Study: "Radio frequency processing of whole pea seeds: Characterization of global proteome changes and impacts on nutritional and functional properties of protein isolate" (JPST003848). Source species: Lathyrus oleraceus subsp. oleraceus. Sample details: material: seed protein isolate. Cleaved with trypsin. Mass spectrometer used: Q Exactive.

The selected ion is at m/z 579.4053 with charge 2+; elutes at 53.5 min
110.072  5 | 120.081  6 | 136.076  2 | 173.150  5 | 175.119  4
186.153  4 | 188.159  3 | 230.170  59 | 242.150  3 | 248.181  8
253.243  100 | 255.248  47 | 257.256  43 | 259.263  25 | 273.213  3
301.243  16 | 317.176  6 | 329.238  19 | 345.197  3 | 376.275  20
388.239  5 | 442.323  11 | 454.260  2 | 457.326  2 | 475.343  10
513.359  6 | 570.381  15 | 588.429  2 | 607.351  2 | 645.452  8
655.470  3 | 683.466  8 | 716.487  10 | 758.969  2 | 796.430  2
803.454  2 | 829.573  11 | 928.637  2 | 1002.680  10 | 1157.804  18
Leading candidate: [TMT6plex]-VIAGIVK[TMT6plex] (prob. 99%)
Modified residues: a TMT 6/10/11-plex tag on the N-terminus and a TMT 6/10/11-plex tag on K7
Elemental formula: C49[13C]8H102N10[15N]2O12
Calculated monoisotopic mass: 1156.7949 Da
Precursor error: +1.0 ppm
Backbone bonds with an ion: 6 of 6
Organism: Pisum sativum
Order not fixed by the main ion series: none
Assignments: 230.170 [cleaved tag], 242.150 [internal IAG], 301.243 [a1], 329.238 [b1], 376.275 [y1], 442.323 [b2], 475.343 [y2], 513.359 [b3], 570.381 [b4], 588.429 [y3], 645.452 [y4], 655.470 [a5], 683.466 [b5], 716.487 [y5], 829.573 [y6], 1157.804 [p]